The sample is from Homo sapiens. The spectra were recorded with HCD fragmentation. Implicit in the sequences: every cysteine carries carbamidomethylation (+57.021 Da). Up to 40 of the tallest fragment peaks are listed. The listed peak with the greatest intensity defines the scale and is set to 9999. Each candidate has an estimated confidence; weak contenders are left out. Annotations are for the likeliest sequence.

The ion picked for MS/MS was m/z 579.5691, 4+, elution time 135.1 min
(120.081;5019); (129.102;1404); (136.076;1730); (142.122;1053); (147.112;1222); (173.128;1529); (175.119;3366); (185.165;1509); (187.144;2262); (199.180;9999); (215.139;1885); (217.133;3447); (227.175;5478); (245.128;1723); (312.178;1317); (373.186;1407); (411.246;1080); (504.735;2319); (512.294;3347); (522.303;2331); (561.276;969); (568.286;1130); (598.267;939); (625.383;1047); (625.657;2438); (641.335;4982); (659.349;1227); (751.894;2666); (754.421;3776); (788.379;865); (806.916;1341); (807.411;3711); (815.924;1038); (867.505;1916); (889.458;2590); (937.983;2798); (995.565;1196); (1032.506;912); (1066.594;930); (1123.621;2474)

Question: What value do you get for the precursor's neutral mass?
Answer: Using (m/z − 1.00728) × 4, the mass is 2314.247 Da.

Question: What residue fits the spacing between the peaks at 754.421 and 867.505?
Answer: Observed 113.084, residue mass 113.084, matched to leucine or isoleucine (L/I).

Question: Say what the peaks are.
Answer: imm F at 120.081; y1 at 175.119; int(LT-CO) at 187.144; a2 at 199.180; int(LT) at 215.139; int(PF-CO) at 217.133; b2 at 227.175; int(PF) at 245.128; y2 at 312.178; int(PFQ) at 373.186; y3 at 411.246; y4 at 512.294; y17³⁺ at 625.657; y5 at 641.335; y12²⁺ at 659.349; y14²⁺ at 751.894; y6 at 754.421; y15-H2O²⁺ at 806.916; y15-NH3²⁺ at 807.411; y15²⁺ at 815.924; y7 at 867.505; y16²⁺ at 889.458; y17²⁺ at 937.983; y8 at 995.565; y9 at 1066.594; y10 at 1123.621

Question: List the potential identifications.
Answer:
  LILTPFQGQGHGAQLLETVHR [high]

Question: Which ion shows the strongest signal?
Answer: For m/z 199.180, the assignment is a2: the first 2 residues (LI), charge 1+, minus CO.

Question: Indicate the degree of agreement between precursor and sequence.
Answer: The error is -3.2 ppm relative to the theoretical m/z of 579.5709.

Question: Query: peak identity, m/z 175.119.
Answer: m/z 175.119 is due to y1, that is, the last residue (R), charge 1+.

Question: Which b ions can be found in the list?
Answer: b2.